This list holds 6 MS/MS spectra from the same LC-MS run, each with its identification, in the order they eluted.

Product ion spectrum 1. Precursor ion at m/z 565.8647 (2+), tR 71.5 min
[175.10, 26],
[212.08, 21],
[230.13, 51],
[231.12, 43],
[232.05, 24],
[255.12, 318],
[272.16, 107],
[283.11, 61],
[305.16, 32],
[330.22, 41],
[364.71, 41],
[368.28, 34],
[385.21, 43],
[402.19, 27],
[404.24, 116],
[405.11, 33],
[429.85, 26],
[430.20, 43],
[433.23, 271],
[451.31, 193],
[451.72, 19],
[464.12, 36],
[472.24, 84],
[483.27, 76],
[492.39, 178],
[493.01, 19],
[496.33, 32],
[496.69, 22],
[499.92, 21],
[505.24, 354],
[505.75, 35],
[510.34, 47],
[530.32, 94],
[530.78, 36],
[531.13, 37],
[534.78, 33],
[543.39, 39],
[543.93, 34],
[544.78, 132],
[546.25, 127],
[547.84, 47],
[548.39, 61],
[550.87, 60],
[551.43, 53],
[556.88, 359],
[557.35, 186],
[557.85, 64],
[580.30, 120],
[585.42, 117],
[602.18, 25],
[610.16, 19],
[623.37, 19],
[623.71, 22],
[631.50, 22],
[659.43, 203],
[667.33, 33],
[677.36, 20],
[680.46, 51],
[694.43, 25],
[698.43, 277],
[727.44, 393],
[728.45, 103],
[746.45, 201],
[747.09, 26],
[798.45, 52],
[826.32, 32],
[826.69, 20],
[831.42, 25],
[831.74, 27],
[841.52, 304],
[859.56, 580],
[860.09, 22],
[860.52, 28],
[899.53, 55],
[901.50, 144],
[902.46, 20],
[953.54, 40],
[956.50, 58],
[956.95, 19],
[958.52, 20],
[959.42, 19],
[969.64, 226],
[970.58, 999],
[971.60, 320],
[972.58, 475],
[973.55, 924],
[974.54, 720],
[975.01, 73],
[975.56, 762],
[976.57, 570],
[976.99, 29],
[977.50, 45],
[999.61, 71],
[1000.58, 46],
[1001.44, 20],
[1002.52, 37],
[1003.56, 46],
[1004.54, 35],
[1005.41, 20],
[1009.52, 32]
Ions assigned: 175.10 y1 +R, 272.16 y2 +P, 385.21 y3 +L, 472.24 y4 +S, 585.42 y5 +L, 698.43 y6 +L, 433.23 b1 +(tmtpro)-Q, 546.25 b2 +L, 659.43 b3 +L, 746.45 b4 +S, 859.56 b5 +L, 956.50 b6 +P, 255.12 y2-17, 680.46 y6-18, 841.52 b5-18, 631.50 a3, 556.88 parent-18^2
Plausible peptides: {"(tmtpro)-QLLSLPR": "99%"}
Calculated mass: 1129.7144 Da
Backbone bonds with an ion: 6 of 6
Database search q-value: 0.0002

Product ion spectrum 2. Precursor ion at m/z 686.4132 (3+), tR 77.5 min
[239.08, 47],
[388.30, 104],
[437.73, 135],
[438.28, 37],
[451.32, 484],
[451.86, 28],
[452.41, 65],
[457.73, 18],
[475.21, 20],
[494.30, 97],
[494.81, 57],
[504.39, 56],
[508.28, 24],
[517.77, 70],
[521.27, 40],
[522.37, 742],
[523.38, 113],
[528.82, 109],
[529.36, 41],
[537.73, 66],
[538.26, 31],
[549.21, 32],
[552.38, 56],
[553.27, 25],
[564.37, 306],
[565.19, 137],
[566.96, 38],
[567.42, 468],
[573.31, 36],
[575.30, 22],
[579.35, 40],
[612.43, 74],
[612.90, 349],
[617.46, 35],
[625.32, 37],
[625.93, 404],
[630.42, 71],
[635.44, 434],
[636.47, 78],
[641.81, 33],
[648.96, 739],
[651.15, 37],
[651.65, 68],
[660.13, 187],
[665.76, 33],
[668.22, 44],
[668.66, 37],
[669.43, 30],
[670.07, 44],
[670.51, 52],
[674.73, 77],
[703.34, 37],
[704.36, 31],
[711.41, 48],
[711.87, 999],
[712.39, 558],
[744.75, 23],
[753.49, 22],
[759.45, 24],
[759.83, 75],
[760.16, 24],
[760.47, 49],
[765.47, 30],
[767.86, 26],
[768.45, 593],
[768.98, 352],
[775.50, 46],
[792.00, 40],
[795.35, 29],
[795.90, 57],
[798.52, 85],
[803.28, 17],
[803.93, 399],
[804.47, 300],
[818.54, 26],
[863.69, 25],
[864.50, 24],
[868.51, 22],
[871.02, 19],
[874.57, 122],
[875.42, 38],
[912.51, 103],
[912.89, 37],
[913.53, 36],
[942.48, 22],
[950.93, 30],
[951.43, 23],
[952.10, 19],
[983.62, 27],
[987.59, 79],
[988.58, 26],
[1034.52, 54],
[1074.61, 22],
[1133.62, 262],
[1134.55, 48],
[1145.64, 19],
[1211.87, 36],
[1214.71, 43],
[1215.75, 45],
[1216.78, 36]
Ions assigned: 451.32 y1 +K(tmtpro), 522.37 y2 +A, 635.44 y3 +I, 798.52 y4 +Y, 912.51 y5 +N, 983.62 y6 +A, 775.50 b5, 388.30 b5^2, 874.57 b6 +V, 437.73 b6^2, 987.59 b7 +L, 494.30 b7^2, 1074.61 b8 +S, 1145.64 b9 +A, 630.42 b10^2 +N, 711.87 b11^2 +Y, 768.45 b12^2 +I, 803.93 b13^2 +A, 504.39 y2-18, 617.46 y3-18, 528.82 b8-18^2, 564.37 b9-18^2, 523.38 y2 13C, 636.47 y3 13C, 875.42 b6 13C, 988.58 b7 13C
Plausible peptides: {"(tmtpro)-ATQVAVLSANYIAK(tmtpro)": "99%"}
Calculated mass: 2056.2178 Da
Backbone bonds with an ion: 9 of 13
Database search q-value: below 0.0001

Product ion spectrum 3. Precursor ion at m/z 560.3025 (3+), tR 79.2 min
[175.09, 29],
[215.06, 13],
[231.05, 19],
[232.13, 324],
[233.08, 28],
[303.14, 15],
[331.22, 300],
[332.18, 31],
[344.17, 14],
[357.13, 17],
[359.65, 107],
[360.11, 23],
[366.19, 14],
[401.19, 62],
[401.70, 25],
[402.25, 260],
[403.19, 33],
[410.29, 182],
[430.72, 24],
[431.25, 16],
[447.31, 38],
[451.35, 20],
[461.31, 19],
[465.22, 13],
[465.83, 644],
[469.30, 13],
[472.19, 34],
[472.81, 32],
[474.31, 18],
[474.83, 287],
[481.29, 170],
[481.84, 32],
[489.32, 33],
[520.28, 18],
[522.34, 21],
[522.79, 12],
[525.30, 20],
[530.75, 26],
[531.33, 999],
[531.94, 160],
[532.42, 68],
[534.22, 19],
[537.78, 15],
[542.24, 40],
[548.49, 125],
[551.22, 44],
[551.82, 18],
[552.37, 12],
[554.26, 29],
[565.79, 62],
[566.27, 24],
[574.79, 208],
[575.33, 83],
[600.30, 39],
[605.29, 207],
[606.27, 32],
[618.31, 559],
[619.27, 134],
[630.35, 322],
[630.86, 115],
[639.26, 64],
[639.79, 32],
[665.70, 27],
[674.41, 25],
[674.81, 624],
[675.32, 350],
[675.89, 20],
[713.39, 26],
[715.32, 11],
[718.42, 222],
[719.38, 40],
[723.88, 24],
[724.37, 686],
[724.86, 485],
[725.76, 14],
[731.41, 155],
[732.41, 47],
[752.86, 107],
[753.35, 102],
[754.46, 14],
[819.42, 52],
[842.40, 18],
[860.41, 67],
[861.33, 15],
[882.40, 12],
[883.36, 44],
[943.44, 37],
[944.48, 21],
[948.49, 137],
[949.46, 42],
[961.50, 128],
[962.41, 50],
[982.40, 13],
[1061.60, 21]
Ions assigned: 175.09 y1 +R, 232.13 y2 +G, 331.22 y3 +V, 402.25 y4 +A, 531.33 y5 +E, 618.31 y6 +S, 731.41 y7 +L, 860.41 y8 +E, 430.72 y8^2, 961.50 y9 +T, 481.29 y9^2, 630.35 y12^2 +NAI, 605.29 b3 +(tmtpro)-DNA, 718.42 b4 +I, 819.42 b5 +T, 410.29 b5^2, 948.49 b6 +E, 474.83 b6^2, 1061.60 b7 +L, 574.79 b8^2 +S, 674.81 b10^2 +EA, 724.37 b11^2 +V, 752.86 b12^2 +G, 600.30 y6-18, 713.39 y7-18, 943.44 y9-18, 465.83 b6-18^2, 522.34 b7-18^2, 403.19 y4 13C, 606.27 b3 13C, 619.27 y6 13C, 719.38 b4 13C, 732.41 y7 13C, 861.33 y8 13C, 949.46 b6 13C, 962.41 y9 13C
Plausible peptides: {"(tmtpro)-DNAITELSEAVGR": "99%"}
Calculated mass: 1677.8858 Da
Backbone bonds with an ion: 11 of 12
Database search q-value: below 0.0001

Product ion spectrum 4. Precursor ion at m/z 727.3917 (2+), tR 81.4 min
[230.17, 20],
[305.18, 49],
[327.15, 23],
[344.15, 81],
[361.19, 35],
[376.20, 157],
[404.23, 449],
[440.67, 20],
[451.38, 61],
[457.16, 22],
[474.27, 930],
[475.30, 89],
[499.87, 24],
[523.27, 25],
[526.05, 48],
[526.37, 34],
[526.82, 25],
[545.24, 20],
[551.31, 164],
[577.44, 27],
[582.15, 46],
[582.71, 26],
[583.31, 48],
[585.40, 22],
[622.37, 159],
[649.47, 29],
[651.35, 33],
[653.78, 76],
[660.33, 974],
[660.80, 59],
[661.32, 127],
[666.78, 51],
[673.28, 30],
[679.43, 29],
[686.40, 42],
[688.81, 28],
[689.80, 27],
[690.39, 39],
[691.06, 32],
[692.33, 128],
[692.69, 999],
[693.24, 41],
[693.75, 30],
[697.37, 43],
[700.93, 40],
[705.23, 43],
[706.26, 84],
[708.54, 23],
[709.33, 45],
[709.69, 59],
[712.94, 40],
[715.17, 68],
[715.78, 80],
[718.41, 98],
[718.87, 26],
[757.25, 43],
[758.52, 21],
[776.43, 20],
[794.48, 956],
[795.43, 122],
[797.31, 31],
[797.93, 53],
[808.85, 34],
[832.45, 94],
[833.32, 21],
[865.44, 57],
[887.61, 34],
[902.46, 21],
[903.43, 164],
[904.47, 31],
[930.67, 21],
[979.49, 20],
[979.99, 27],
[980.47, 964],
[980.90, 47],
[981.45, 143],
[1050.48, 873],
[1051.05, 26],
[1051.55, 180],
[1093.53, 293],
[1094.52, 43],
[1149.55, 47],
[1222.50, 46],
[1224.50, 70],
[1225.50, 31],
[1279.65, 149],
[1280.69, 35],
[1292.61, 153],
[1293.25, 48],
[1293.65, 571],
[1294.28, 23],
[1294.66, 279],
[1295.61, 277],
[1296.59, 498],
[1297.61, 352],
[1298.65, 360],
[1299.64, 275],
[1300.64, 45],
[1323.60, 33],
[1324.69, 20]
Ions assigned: 361.19 y2 +WR, 474.27 y3 +I, 660.33 y5 +AD, 832.45 y7 +GD, 903.43 y8 +A, 1050.48 y9 +F, 404.23 b1 +(tmtpro)-V, 551.31 b2 +F, 622.37 b3 +A, 679.43 b4 +G, 794.48 b5 +D, 865.44 b6 +A, 980.47 b7 +D, 1093.53 b8 +I, 1279.65 b9 +W, 344.15 y2-17, 757.25 y6-18, 776.43 b5-18, 376.20 a1, 523.27 a2, 651.35 a4, 718.41 parent-18^2, 475.30 y3 13C, 795.43 b5 13C, 833.32 y7 13C, 904.47 y8 13C, 1094.52 b8 13C, 1280.69 b9 13C
Plausible peptides: {"(tmtpro)-VFAGDADIWR": "99%"}
Calculated mass: 1452.7686 Da
Backbone bonds with an ion: 9 of 9
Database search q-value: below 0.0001

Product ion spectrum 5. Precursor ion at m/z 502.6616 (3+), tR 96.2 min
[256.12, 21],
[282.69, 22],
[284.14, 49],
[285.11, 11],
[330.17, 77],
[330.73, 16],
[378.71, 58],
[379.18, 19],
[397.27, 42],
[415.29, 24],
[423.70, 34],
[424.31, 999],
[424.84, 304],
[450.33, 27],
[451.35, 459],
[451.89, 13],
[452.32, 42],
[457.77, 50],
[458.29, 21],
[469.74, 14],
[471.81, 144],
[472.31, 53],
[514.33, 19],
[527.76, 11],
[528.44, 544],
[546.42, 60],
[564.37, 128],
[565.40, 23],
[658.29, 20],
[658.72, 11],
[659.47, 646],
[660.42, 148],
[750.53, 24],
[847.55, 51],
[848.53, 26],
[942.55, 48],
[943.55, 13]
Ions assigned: 451.35 y1 +K(tmtpro), 564.37 y2 +L, 282.69 y2^2, 750.53 y3 +W, 847.55 y4 +P, 424.31 y4^2, 659.47 b3 +(tmtpro)-QLL, 378.71 b4^2 +P, 942.55 b5 +W, 471.81 b5^2, 528.44 b6^2 +L, 565.40 y2 13C, 660.42 b3 13C, 848.53 y4 13C, 943.55 b5 13C
Plausible peptides: {"(tmtpro)-QLLPWLK(tmtpro)": "99%"}
Calculated mass: 1504.9627 Da
Backbone bonds with an ion: 4 of 6
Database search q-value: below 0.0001

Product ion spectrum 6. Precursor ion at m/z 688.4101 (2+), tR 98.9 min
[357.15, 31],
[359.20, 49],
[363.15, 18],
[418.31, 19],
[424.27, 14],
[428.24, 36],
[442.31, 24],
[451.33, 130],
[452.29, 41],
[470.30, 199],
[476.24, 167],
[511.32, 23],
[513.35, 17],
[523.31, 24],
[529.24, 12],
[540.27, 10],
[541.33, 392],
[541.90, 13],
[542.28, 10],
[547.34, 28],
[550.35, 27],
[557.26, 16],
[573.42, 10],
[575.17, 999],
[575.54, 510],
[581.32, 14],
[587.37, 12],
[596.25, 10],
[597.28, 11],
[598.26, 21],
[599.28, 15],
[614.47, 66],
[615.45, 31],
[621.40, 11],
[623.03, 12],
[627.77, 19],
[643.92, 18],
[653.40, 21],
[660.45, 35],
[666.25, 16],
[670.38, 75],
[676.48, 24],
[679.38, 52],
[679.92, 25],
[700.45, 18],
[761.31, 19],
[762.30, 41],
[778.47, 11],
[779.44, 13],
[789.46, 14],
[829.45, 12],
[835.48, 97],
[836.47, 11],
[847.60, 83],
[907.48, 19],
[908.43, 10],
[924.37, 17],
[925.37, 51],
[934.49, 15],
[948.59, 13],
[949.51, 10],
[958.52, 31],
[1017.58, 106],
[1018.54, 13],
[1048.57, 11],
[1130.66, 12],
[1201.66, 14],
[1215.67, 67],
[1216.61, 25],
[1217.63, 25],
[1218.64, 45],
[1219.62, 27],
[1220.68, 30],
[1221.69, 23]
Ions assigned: 359.20 y3 +LAR, 958.52 y8, 547.34 b2 +(tmtpro)-IE, 676.48 b3 +E, 1017.58 b6 +LLD, 679.38 parent-18^2, 1018.54 b6 13C
Plausible peptides: {"(tmtpro)-IEELLDLAR": "90%"}
Calculated mass: 1374.8043 Da
Backbone bonds with an ion: 4 of 8
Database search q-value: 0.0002

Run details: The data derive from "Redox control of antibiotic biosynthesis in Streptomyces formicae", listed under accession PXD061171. Biological source: Streptomyces formicae. Conditions of this sample: material: whole-cell biomass; medium: SFM agar; time: 5 days growth. Proteins were cut into peptides with trypsin. Setup: Orbitrap Eclipse, CID. Fragment m/z values are accurate only to about 0.5.